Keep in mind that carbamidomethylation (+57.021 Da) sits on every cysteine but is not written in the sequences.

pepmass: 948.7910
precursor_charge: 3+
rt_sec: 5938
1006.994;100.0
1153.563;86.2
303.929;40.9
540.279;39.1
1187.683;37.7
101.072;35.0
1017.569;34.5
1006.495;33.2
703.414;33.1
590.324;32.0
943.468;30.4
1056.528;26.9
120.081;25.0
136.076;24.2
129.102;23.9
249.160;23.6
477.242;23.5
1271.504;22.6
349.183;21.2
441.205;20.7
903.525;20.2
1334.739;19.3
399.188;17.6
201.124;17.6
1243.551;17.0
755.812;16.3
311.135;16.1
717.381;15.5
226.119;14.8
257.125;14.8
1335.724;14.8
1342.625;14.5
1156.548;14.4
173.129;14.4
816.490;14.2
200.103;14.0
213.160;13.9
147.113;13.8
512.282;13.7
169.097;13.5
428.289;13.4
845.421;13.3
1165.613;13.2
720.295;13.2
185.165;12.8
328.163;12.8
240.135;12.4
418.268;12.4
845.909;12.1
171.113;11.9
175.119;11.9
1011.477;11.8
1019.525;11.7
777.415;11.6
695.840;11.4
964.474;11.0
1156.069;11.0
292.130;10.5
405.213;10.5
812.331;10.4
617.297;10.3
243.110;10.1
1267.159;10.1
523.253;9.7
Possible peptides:
#1 NHNGPEYTDQDPAAFGLNSLLLQSSR	0.99
Elemental formula: C122H186N36O43
Error: +1.3 ppm
Intensity explained: 31%
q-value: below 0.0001
Protein match: Sucrase-isomaltase, intestinal (Mgam2-ps, A0A571BDS5)
Organism: Mus musculus
Order taken from the database: N1-Y7, T8-D11, P12-A13, G16-L17
Peak annotations: 175.119 y(1) | 349.183 y(3) | 477.242 y(4) | 590.324 y(5) | 703.414 y(6) | 816.490 y(7) | 903.525 y(8) | 1017.569 y(9) | 1187.683 y(11) | 1334.739 y(12) | 812.331 b(7) | 1271.504 b(11) | 720.295 b(13)^2 | 755.812 b(14)^2 | 240.135 int PAA | 101.072 imm(Q) | 120.081 imm(F) | 136.076 imm(Y)

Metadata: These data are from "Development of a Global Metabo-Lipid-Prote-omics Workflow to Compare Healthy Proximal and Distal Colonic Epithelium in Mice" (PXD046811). The sample comes from Mus musculus. Sample conditions: genotype: wild type; health: healthy. Digestion of the proteins employed trypsin. Measured on Q Exactive HF-X (HCD).